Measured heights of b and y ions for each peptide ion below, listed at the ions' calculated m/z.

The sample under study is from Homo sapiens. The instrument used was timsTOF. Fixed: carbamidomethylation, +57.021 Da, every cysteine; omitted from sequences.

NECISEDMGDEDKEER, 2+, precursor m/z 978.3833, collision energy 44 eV
404.123; 50 = b3
561.299; 33 = y4
604.240; 100 = b5
920.396; 55 = y7
977.417; 10 = y8
979.350; 54 = b8
1108.458; 29 = y9
1223.484; 68 = y10
1395.468; 56 = b12
1439.559; 40 = y12
1552.643; 23 = y13

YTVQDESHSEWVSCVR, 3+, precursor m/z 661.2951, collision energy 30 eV
261.129; 6 = y4++
265.118; 18 = b2
274.187; 8 = y2
310.663; 4 = y5++
364.187; 6 = b3
403.703; 5 = y6++
434.218; 10 = y3
480.707; 7 = b8++
492.245; 6 = b4
511.740; 4 = y8++
521.250; 44 = y4
524.223; 4 = b9++
580.269; 12 = y9++
588.744; 6 = b10++
607.272; 5 = b5
620.318; 25 = y5
623.785; 12 = y10++
681.784; 11 = b11++
688.307; 16 = y11++
731.318; 2 = b12++
736.315; 2 = b6
745.820; 61 = y12++
774.834; 3 = b13++
806.398; 28 = y6
809.849; 63 = y13++
823.347; 4 = b7
859.384; 100 = y14++
909.907; 52 = y15++
935.440; 16 = y7
960.406; 4 = b8
1022.472; 18 = y8
1047.438; 2 = b9
1159.531; 6 = y9
1176.480; 3 = b10
1246.563; 1 = y10
1362.560; 1 = b11
1375.606; 4 = y11
1490.633; 1 = y12

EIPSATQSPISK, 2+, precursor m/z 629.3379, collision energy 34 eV
234.145; 22 = y2
444.282; 78 = y4
531.314; 59 = y5
599.304; 20 = b6
659.372; 63 = y6
727.362; 36 = b7
760.420; 40 = y7
831.457; 20 = y8
918.489; 100 = y9
1015.542; 66 = y10

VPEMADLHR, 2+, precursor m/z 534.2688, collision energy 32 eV
197.128; 31 = b2
425.262; 18 = y3
457.212; 14 = b4
528.249; 27 = b5
540.289; 33 = y4
611.326; 84 = y5
742.366; 39 = y6
871.409; 100 = y7
968.462; 32 = y8

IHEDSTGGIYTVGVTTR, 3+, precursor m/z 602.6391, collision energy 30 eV
377.214; 30 = y3
448.745; 60 = y8++
495.220; 80 = b4
533.304; 100 = y5
537.249; 53 = b10++
587.772; 45 = b11++
632.373; 19 = y6
683.299; 47 = b6
733.420; 44 = y7
740.321; 52 = b7
797.342; 64 = b8
896.484; 34 = y8
910.427; 29 = b9
1073.490; 48 = b10
1174.537; 17 = b11

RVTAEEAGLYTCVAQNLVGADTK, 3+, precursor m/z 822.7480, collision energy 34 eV
545.780; 56 = b10++
557.304; 45 = b5
638.322; 48 = y12++
676.319; 64 = b12++
686.347; 53 = b6
757.384; 49 = b7
761.372; 100 = b14++
817.441; 26 = y8
825.401; 36 = b15++
890.949; 60 = y17++
927.489; 64 = b9
938.965; 16 = b17++
945.500; 45 = y9
955.470; 92 = y18++
1019.991; 54 = y19++
1090.553; 45 = b10

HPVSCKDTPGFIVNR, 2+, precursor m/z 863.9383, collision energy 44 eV
802.457; 100 = y7
824.372; 88 = b7
903.505; 59 = y8
1018.532; 13 = y9
1146.627; 90 = y10
1393.689; 76 = y12
1589.810; 72 = y14

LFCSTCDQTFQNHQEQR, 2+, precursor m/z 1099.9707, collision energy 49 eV
421.190; 100 = b3
432.220; 54 = y3
560.279; 39 = y4
769.301; 46 = b6
939.439; 93 = y7
1086.508; 45 = y8
1187.555; 83 = y9
1315.614; 45 = y10
1388.561; 33 = b11
1430.641; 39 = y11

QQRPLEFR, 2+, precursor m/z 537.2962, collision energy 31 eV
322.187; 30 = y2
413.226; 39 = b3
451.230; 20 = y3
510.278; 45 = b4
564.314; 26 = y4
623.362; 47 = b5
661.367; 100 = y5
752.405; 35 = b6
899.473; 23 = b7

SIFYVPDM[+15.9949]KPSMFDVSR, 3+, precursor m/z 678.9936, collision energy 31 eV
348.192; 41 = b3
361.219; 8 = y3
476.246; 39 = y4
511.255; 38 = b4
607.289; 100 = y10++
610.324; 72 = b5
623.315; 35 = y5
713.329; 89 = y12++
762.863; 90 = y13++
844.395; 47 = y14++
917.929; 60 = y15++
969.439; 35 = b8

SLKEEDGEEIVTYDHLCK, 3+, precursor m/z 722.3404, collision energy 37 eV
201.123; 33 = b2
307.143; 23 = y2
418.192; 22 = y6++
420.228; 40 = y3
444.701; 21 = b8++
458.261; 43 = b4
468.716; 58 = y7++
509.222; 41 = b9++
518.250; 39 = y8++
557.286; 34 = y4
565.764; 33 = b10++
574.792; 41 = y9++
587.304; 33 = b5
615.298; 18 = b11++
665.822; 35 = b12++
672.313; 36 = y5
702.330; 23 = b6
703.835; 47 = y11++
732.345; 31 = y12++
759.352; 18 = b7
835.377; 19 = y6
854.380; 16 = y14++
873.397; 19 = b15++
888.395; 47 = b8
918.901; 25 = y15++
936.424; 100 = y7
982.949; 33 = y16++
1017.437; 81 = b9
1035.493; 67 = y8
1130.521; 26 = b10
1148.577; 4 = y9
1229.590; 25 = b11
1277.620; 10 = y10
1463.683; 10 = y12

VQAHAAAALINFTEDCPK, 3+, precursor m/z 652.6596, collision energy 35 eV
228.134; 14 = b2
244.166; 30 = y2
289.656; 13 = b6++
299.171; 6 = b3
360.693; 24 = b8++
404.196; 26 = y3
417.235; 36 = b9++
436.230; 52 = b4
505.716; 17 = y8++
507.267; 26 = b5
519.223; 20 = y4
530.799; 6 = b11++
562.258; 5 = y9++
578.305; 23 = b6
604.333; 12 = b12++
648.266; 67 = y5
649.342; 94 = b7
654.319; 19 = y11++
654.857; 9 = b13++
719.378; 22 = b14++
720.379; 96 = b8
749.313; 95 = y6
833.463; 100 = b9
864.922; 16 = y16++
896.382; 50 = y7
905.433; 5 = b17++
946.547; 43 = b10
1010.425; 40 = y8
1060.590; 6 = b11
1123.509; 4 = y9

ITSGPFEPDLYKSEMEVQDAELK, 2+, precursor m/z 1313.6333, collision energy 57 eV
575.304; 74 = y5
603.314; 71 = b6
732.356; 100 = b7
802.430; 47 = y7
931.473; 73 = y8
944.436; 55 = b9
1278.588; 55 = y11

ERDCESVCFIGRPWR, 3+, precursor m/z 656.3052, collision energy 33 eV
392.732; 47 = y6++
458.251; 14 = y3
466.267; 32 = y7++
546.282; 61 = y8++
639.332; 28 = y10++
690.251; 11 = b5
703.854; 100 = y11++
755.332; 78 = b12++
777.283; 66 = b6
783.869; 37 = y12++
841.382; 43 = y13++
876.352; 12 = b7
896.898; 35 = b14++
1036.382; 29 = b8